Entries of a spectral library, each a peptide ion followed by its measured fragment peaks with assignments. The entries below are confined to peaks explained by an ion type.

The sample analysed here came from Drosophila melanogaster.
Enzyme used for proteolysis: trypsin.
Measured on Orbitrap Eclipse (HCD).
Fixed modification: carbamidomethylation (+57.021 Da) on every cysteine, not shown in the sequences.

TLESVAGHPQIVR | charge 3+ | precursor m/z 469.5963
877.499, 26 (y8); 806.461, 24 (y7)
749.441, 9 (y6); 612.382, 81 (y5)
596.825, 12 (y11 2+); 532.303, 13 (y10 2+)
439.253, 14 (y8 2+); 375.225, 7 (y6 2+)
215.139, 25 (b2); 187.144, 100 (a2)
175.119, 52 (y1); 157.108, 7 (y1-H2O)
Assignment confidence: high, 99%

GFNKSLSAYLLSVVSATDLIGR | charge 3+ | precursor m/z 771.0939
1263.668, 10 (b12-H2O); 1230.704, 10 (y12)
1194.653, 4 (b11); 1117.619, 35 (y11)
1099.610, 7 (y11-H2O); 1081.566, 30 (b10)
1030.587, 19 (y10); 968.482, 44 (b9)
950.470, 7 (b9-H2O); 931.519, 100 (y9)
913.512, 9 (y9-H2O); 832.451, 89 (y8)
814.436, 6 (y8-H2O); 805.418, 22 (b8)
745.418, 43 (y7); 734.382, 4 (b7)
674.381, 34 (y6); 647.351, 5 (b6)
641.346, 5 (b12 2+); 632.340, 8 (b12-H2O 2+)
573.334, 12 (y5); 541.288, 8 (b10 2+)
484.744, 9 (b9 2+); 458.308, 20 (y4)
345.223, 6 (y3); 243.145, 4 (internal-NK)
232.140, 11 (y2); 201.123, 7 (internal-SL)
187.108, 6 (internal-SV); 175.119, 5 (y1)
159.113, 5 (internal-SV-CO)
Assignment confidence: high, 99%

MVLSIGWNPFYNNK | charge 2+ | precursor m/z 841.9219
1452.717, 25 (y12); 1339.639, 45 (y11)
1253.615, 23 (y10 iso1); 1252.607, 22 (y10)
1139.526, 97 (y9); 1082.499, 27 (y8)
896.425, 52 (y7); 782.381, 100 (y6)
765.358, 24 (y6-NH3); 538.262, 30 (y4)
431.232, 31 (b4); 413.222, 27 (b4-H2O)
344.198, 25 (b3); 231.116, 70 (b2)
212.103, 44 (internal-NP); 203.121, 92 (a2)
201.124, 24 (internal-LS); 173.128, 33 (internal-LS-CO)
159.092, 42 (imm W); 147.113, 15 (y1)
Assignment confidence: high, 99%